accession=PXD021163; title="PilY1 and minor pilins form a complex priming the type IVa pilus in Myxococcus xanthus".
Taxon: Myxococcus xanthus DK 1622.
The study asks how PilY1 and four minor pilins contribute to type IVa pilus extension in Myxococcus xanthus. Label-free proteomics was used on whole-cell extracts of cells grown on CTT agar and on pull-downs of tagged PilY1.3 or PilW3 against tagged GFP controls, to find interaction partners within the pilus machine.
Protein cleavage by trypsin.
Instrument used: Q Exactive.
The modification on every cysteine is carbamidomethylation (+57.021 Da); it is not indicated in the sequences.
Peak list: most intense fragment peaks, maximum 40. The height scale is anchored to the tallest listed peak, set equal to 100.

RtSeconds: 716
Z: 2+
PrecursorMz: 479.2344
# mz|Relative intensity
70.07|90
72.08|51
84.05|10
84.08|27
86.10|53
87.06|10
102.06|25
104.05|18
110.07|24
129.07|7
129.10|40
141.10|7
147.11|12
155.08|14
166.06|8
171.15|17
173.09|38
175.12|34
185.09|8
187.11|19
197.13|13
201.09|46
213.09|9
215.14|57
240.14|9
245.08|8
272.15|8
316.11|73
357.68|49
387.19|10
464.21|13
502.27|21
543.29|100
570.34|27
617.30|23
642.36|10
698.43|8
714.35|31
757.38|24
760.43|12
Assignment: AEDVPAAER, probability 98%
Calculated monoisotopic mass: 956.4563 Da | Species: Myxococcus xanthus
Fragment matches:
* 175.12 = y1+ +R
* 543.29 = y5+
* 272.15 = y5++
* 642.36 = y6+ +V
* 757.38 = y7+ +D
* 201.09 = b2+ +AE
* 316.11 = b3+ +D
* 173.09 = a2+
* 197.13 = internal VP
* 240.14 = internal PAA
* 245.08 = internal ED
* 70.07 = immonium P
* 72.08 = immonium V
* 84.05 = immonium E-H2O
* 102.06 = immonium E